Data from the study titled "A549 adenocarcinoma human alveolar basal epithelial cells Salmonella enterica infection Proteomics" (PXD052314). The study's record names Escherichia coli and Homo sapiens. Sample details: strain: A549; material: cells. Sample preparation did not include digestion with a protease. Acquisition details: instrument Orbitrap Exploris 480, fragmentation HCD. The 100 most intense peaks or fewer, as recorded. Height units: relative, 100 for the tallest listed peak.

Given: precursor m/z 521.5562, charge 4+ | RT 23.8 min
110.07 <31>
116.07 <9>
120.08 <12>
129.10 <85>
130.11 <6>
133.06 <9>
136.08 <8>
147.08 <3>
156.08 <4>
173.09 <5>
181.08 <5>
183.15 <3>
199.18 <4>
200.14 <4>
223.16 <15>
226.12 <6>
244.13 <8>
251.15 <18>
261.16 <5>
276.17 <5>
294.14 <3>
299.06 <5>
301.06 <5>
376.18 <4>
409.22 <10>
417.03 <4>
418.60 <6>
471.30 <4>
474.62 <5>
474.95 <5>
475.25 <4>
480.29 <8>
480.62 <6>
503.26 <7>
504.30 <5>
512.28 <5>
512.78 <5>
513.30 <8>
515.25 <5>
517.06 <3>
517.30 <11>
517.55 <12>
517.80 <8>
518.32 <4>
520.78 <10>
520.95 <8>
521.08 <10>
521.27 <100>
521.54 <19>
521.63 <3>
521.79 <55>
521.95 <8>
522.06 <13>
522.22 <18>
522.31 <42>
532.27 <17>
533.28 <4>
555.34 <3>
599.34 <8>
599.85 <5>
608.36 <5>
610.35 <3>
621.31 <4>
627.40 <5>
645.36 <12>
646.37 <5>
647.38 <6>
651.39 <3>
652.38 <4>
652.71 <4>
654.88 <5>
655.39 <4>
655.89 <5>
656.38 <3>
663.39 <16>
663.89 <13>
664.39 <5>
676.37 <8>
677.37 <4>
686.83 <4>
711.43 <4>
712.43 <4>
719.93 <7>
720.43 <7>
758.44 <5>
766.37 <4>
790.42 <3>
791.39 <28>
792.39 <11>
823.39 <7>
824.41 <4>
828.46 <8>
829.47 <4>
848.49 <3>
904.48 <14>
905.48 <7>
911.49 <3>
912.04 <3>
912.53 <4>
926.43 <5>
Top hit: KKSKRKDYYKILGVDKN
Conf.: 99%
Modifications: none
Formula: C94H159N27O26
Theoretical neutral mass: 2082.1950 Da
Matched intensity: 31%
Cleavages seen: 10 of 16
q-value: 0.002
Source protein: DnaJ homolog subfamily C member 7 (DNAJC7, Q99615)
Residues: 375-391
Organism: Homo sapiens
Identified fragments:
| m/z | ion |
|---|---|
| 129.10 | b2 2+ |
| 532.27 | y5 |
| 663.39 | b10 2+ |
| 663.89 | b10 2+ M+1 |
| 645.36 | y6 |
| 517.55 | prec-NH3 4+ M+1 |
| 517.30 | prec-NH3 4+ |
| 133.06 | y1 |
| 517.80 | prec-NH3 4+ M+2 |
| 480.29 | b11 3+ |
| 599.34 | b9 2+ |
| 244.13 | y2-NH3 |
| 136.08 | Y immonium |
| 720.43 | b11 2+ M+1 |
| 719.93 | b11 2+ |
| 646.37 | y6 M+1 |
| 654.88 | b10-NH3 2+ |
| 599.85 | b9 2+ M+1 |
| 608.36 | b15 3+ |
| 664.39 | b10 2+ M+2 |
| 515.25 | y5-NH3 |
| 758.44 | y7 |
| 261.16 | y2 |
| 652.38 | y16 3+ |
| 376.18 | y3 |
| 912.53 | b15 2+ M+1 |
| 475.25 | y4 |
| 533.28 | y5 M+1 |
| 912.04 | b15 2+ |
| 517.06 | prec-H2O 4+ |